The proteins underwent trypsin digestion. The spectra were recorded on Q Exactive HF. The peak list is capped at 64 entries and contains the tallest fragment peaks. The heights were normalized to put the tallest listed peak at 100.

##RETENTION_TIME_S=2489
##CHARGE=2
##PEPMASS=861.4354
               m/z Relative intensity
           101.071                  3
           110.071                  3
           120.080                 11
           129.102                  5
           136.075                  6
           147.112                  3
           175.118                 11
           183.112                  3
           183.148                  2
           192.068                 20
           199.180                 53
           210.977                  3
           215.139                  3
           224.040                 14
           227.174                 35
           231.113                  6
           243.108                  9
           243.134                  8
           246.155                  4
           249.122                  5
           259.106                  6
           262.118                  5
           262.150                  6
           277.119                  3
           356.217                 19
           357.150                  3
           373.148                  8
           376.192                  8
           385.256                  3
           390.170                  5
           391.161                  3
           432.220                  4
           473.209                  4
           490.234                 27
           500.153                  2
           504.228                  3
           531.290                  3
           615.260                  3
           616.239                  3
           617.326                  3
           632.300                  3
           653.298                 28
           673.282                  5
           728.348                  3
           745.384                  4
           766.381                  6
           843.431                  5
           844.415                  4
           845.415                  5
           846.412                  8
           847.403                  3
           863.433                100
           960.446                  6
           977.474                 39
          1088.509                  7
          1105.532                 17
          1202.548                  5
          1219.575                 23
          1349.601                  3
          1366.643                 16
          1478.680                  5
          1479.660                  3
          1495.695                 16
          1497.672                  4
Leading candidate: IIEFNQNPLYNNSR, probability 0.99
Elemental formula: C76H116N22O24; Intensity explained: 81%; Bond coverage: 12 of 13; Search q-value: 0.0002; Observed mass: 1720.856 Da; Residues whose order the peaks leave open: none
Explained peaks: 863.433 = y7 | 199.180 = a2 | 977.474 = y8 | 227.174 = b2 | 653.298 = y5 | 490.234 = y4 | 1219.575 = y10 | 356.217 = b3 | 1105.532 = y9 | 1495.695 = y12 | 1366.643 = y11 | 120.080 = Imm-F | 175.118 = y1 | 243.108 = int. NQ | 376.192 = y3 | 846.412 = y7-NH3 | 243.134 = int. IE | 373.148 = int. EFN-H2O | 1088.509 = y9-NH3 | 766.381 = y6 | 960.446 = y8-NH3 | 136.075 = Imm-Y | 259.106 = int. EF-H2O | 262.150 = y2 | 1202.548 = y10-NH3 | 249.122 = int. EF-CO | 262.118 = int. FN | 845.415 = y7-H2O | 473.209 = y4-NH3 | 745.384 = b6 | 432.220 = y7++ | 277.119 = int. EF | 391.161 = int. EFN | 101.071 = Imm-Q | 617.326 = b5 | 215.139 = int. IE-CO | 357.150 = int. NQN